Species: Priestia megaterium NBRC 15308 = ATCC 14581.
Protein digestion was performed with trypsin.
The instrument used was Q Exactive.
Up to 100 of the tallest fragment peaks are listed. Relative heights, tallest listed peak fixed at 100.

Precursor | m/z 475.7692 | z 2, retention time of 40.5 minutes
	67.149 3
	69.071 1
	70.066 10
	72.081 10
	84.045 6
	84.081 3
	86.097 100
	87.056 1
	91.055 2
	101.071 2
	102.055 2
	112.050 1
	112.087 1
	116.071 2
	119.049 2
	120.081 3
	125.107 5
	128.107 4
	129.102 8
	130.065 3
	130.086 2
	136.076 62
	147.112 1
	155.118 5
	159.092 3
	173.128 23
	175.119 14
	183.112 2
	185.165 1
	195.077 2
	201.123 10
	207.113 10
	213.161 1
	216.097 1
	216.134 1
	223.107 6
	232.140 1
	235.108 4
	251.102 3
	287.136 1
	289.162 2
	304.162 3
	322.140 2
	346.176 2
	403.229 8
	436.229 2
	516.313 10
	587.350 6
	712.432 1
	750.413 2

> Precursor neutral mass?
Mass (neutral) 949.524 Da, computed as (m/z − 1.00728) × 2.

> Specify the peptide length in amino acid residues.
It has 8 residues.

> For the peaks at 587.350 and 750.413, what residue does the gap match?
The gap equals 163.063 and corresponds to tyrosine (Y), which has a residue mass of 163.063.

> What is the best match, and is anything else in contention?
LSYAIVER
Assignment confidence: 99%

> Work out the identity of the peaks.
72.08: Imm-V | 84.05: Imm-E-H2O | 86.10: Imm-L/I | 102.06: Imm-E | 112.09: Imm-R-NH3 | 136.08: Imm-Y | 173.13: a2 | 175.12: y1 | 183.11: b2-H2O | 185.17: internal IV-CO | 201.12: b2 | 207.11: internal YA-CO | 213.16: internal IV | 223.11: internal SY-CO | 235.11: internal YA | 251.10: internal SY | 287.14: y2-NH3 | 304.16: y2 | 322.14: internal SYA | 346.18: b3-H2O | 403.23: y3 | 516.31: y4 | 587.35: y5 | 750.41: y6